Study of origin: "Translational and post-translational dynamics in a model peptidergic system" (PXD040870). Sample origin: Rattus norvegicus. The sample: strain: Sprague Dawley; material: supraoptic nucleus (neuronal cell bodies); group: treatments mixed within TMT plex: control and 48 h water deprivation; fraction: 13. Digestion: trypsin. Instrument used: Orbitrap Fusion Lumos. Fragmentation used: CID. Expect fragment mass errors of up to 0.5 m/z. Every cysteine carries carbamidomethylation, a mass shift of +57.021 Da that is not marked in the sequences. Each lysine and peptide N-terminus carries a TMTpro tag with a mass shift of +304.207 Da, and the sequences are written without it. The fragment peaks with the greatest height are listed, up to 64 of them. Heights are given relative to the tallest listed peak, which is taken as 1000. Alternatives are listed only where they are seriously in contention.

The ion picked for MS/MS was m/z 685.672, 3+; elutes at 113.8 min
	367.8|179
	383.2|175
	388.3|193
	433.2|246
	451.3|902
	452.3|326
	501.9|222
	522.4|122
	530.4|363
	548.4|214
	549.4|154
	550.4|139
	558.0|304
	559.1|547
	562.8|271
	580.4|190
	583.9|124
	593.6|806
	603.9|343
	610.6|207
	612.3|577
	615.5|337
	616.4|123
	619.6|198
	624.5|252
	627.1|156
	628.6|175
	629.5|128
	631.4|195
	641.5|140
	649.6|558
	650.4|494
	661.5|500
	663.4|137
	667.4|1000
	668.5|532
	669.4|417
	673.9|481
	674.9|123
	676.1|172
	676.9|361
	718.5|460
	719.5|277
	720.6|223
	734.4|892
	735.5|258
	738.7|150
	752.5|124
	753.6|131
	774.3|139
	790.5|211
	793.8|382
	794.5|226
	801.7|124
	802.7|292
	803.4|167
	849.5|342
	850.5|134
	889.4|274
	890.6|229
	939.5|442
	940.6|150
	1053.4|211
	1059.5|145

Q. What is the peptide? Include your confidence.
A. QPEDDLGFDPFDVTR
ID confidence: 99%
Alternatives: -

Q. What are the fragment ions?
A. [(367.8, "y6++"), (433.2, "b1"), (530.4, "b2 or b7++"), (583.9, "y10++"), (603.9, "b8++"), (631.4, "a3"), (641.5, "y11++ or b3-H2O"), (661.5, "b9++"), (734.4, "y6"), (735.5, "y6 M+1"), (774.3, "b4 or b11-H2O++"), (849.5, "y7"), (850.5, "y7 M+1"), (889.4, "b5"), (1053.4, "y9"), (1059.5, "b7")]

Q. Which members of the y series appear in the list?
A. y6, y7, y9 and y10.

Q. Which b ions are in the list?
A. b1, b5, b7, b8 and b9.

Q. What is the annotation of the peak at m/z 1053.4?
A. At m/z 1053.4 the ion is y9, which denotes the last 9 residues (GFDPFDVTR), charge 1+.